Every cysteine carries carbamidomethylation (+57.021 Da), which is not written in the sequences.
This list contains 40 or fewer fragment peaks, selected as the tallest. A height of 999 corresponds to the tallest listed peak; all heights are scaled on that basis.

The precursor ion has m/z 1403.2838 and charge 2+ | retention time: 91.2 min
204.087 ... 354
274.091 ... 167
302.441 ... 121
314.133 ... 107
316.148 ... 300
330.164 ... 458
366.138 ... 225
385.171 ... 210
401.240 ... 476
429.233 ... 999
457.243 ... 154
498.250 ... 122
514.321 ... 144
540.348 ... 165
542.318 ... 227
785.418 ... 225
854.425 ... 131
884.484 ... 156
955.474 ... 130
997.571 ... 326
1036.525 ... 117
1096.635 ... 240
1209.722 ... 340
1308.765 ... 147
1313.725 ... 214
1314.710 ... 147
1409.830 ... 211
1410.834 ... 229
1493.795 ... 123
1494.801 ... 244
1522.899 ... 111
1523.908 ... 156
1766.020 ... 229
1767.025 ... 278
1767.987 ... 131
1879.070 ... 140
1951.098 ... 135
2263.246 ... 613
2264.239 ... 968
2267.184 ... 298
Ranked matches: {"ITDVIPSEAINELTVLVLVNTIYFK with an M+1 precursor": "tentative", "ITDVIPSEAIN(+0.98)ELTVLVLVNTIYFK": "speculative"}
Observed mass: 2804.553 Da (M+1 peak)
Marked peaks (top candidate): int PSE (314.133), int TDV (316.148), b3 (330.164), int PSEA (385.171), a4 (401.240), b4 (429.233), y3 (457.243), int PSEAI (498.250), a5 (514.321), b5 (542.318), y6 (785.418), y7 (884.484), y8 (997.571), y9 (1096.635), y10 (1209.722), y12 (1409.830), y12 13C (1410.834), y13 (1522.899), y13 13C (1523.908), y15 (1766.020), y15 13C (1767.025), y16 (1879.070), y20 (2263.246), y20 13C (2264.239)

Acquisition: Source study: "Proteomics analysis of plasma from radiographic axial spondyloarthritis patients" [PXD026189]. The material is from Homo sapiens. Conditions of this sample: material: depleted plasma; treatment: adalimumab; clinical group: axial spondyloarthritis, non-responder. The peptides result from digestion with trypsin. Recorded on Q Exactive HF.